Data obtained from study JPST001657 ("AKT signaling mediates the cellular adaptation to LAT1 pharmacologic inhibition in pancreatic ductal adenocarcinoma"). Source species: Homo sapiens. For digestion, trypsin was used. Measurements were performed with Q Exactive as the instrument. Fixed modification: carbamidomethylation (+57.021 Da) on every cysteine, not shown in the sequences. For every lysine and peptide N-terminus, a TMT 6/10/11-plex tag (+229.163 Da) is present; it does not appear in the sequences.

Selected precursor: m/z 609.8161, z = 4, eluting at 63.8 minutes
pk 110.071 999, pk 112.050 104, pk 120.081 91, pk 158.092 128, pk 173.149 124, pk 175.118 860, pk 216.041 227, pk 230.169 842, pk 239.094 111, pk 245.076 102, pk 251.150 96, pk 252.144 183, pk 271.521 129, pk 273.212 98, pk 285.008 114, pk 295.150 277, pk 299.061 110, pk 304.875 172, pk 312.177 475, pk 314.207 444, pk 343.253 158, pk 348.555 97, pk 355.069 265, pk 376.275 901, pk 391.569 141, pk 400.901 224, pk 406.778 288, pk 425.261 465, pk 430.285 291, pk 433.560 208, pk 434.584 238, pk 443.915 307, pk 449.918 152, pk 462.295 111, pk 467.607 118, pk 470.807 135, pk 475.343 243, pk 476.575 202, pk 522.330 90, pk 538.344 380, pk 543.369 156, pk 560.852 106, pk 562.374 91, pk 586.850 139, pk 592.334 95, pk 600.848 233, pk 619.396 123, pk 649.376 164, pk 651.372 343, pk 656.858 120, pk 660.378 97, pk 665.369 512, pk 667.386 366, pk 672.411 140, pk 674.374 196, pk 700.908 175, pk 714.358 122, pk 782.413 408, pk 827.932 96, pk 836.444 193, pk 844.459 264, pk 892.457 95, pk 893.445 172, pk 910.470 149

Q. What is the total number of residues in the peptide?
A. It contains 15 residues.

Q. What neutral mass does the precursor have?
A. 2435.235 Da, i.e. (m/z − 1.00728) × 4.

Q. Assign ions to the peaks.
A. y_1 at 175.12; y_2 at 312.18; y_3 at 425.26; y_4 at 538.34; y_5 at 667.39; y_6 at 782.41; y_7 at 910.47; b_6+++ at 433.56; b_7++ at 714.36; b_7+++ at 476.58; y_1-NH3 at 158.09; y_2-NH3 at 295.15; y_5-H2O at 649.38; y_7-H2O at 892.46; y_7-NH3 at 893.45; b_3-H3PO4++ at 406.78; b_4-H3PO4++ at 470.81; b_6-H3PO4++ at 600.85; b_7-H3PO4++ at 665.37; b_10-H3PO4++ at 836.44; int(DE) at 245.08; int(IH) at 251.15; immonium H at 110.07; tag ion at 230.17

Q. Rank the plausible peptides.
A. RKS(ph)QMEEVQDELIHR 99%

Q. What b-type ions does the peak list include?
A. b6 and b7.

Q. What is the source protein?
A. Epidermal growth factor receptor kinase substrate 8 (EPS8, Q12929), residues 683 to 697.

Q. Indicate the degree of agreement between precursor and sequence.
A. The deviation from the calculated m/z of 609.8172 is -1.8 ppm.

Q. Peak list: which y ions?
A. y1, y2, y3, y4, y5, y6 and y7.